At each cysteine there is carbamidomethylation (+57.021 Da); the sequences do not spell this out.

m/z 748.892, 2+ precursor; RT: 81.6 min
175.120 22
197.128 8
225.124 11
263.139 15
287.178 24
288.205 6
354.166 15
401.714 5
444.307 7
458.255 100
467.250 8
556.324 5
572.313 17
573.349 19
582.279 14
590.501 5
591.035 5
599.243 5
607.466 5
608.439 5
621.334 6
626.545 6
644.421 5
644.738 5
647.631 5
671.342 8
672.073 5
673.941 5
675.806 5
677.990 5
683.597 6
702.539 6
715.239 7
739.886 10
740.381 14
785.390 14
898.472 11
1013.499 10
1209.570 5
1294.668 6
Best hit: (-17.03)-QLELDLNDERLR
Chance of being right: 99%
Mods: cyclisation to pyroglutamate on the N-terminus | Formula: C63H105N19O23 | Theoretical neutral mass: 1495.7631 Da | Intensity explained: 67% | Backbone bonds with an ion: 9 of 11
Peak identities: {"458.26": "y7^2", "175.12": "y1", "573.35": "y4", "572.31": "y9^2", "354.17": "b3", "582.28": "b5", "785.39": "y6-NH3", "740.38": "p-NH3^2", "898.47": "y7-NH3", "225.12": "b2", "1013.50": "y8-NH3", "739.89": "p-H2O^2", "467.25": "b4", "197.13": "a2", "444.31": "y3", "288.21": "y2", "401.71": "y6^2", "1209.57": "b10", "556.32": "y4-NH3"}

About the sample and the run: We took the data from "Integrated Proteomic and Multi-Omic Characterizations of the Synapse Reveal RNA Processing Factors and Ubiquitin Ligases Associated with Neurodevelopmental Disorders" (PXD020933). Species in the dataset: Homo sapiens and Mus musculus. Sample details: material: cortex; genotype: wild type; treatment: immunoprecipitation with anti-CUL3; time: adult; extract: immunoprecipitate. Proteolysis was carried out with trypsin. The fragmentation method was HCD, and the measurements were made on Q Exactive.